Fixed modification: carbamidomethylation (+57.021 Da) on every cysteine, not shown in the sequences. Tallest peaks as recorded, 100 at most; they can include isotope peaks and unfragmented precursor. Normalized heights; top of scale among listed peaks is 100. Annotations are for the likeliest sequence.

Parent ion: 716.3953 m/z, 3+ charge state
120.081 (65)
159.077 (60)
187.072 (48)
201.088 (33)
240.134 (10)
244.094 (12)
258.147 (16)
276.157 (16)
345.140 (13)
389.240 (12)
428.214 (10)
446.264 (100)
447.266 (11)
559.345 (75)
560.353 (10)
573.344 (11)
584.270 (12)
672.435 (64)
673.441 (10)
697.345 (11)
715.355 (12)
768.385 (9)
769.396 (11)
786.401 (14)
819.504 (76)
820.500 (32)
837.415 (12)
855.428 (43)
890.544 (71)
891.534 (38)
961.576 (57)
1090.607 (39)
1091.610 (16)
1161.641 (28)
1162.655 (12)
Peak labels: 446.264 y4; 819.504 y7; 559.345 y5; 890.544 y8; 120.081 Imm-F; 672.435 y6; 159.077 a2; 961.576 y9; 187.072 b2; 855.428 b10-H2O; 1090.607 y10; 201.088 AE internal; 820.500 y7 isotope; 1161.641 y11; 258.147 y2-H2O; 276.157 y2; 1091.610 y10 isotope; 786.401 b9; 345.140 b4; 244.094 b3; 389.240 y3; 584.270 b7-H2O; 447.266 y4 isotope; 697.345 b8-H2O; 673.441 y6 isotope; 560.353 y5 isotope; 768.385 b9-H2O
Likeliest peptide: DAGTGSLLASLAEAAFLIGLEK
Certainty: 0.99
Next best: none in contention
Molecular formula: C96H159N23O32
Calculated monoisotopic mass: 2146.1522 Da
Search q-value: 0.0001
Observed mass: 2146.164 Da

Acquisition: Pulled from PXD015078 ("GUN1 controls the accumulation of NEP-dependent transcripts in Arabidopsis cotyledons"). The sample comes from Arabidopsis thaliana. Conditions of this sample: strain: Col-0; genotype: wild type; material: seedlings (cotyledons); treatment: none (no lincomycin); time: 6 days after sowing; extract: soluble protein fraction. The proteins had been digested by trypsin. Mass spectrometer: Q Exactive.